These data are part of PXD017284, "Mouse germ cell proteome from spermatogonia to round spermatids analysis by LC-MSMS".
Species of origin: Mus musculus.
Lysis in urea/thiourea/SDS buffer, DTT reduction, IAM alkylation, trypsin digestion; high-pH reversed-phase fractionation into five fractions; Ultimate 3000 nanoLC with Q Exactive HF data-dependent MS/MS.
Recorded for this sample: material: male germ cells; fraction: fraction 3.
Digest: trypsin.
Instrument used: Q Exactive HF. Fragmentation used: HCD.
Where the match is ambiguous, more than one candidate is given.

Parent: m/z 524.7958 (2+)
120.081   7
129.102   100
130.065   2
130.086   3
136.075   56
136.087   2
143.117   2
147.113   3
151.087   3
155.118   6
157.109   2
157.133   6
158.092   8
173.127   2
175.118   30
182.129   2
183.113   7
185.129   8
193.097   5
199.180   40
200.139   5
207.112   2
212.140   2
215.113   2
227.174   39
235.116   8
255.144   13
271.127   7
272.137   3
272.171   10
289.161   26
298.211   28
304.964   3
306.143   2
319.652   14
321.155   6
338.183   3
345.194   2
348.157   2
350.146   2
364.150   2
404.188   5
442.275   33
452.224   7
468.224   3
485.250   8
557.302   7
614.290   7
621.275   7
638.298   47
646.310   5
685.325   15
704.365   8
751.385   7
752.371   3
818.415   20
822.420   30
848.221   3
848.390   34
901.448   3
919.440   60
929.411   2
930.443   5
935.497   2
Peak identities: 157.109 y1-H2O, 158.092 y1-NH3, 175.118 y1, 199.180 a2, 227.174 b2, 271.127 y4(2+), 272.137 y2-NH3, 289.161 y2, 298.211 b3, 319.652 y5(2+), 350.146 PHD internal, 404.188 y3, 621.275 y5-NH3, 638.298 y5, 751.385 y6, 822.420 y7, 935.497 y8
Peptide matches:
1. IIALPHDNR (firm, 99%)
Mods: none; Calculated monoisotopic mass: 1047.5825 Da; Matched intensity: 37%; Bonds covered: 8 of 8; From protein: WD repeat-containing protein 37 (Wdr37, Q8CBE3); Observed mass: 1047.577 Da
Probable second peptide in the scan: KAYAEFYR (2+), giving 200.139 b2, 338.183 y2, 485.250 y3, 614.290 y4, 685.325 y5, 848.390 y6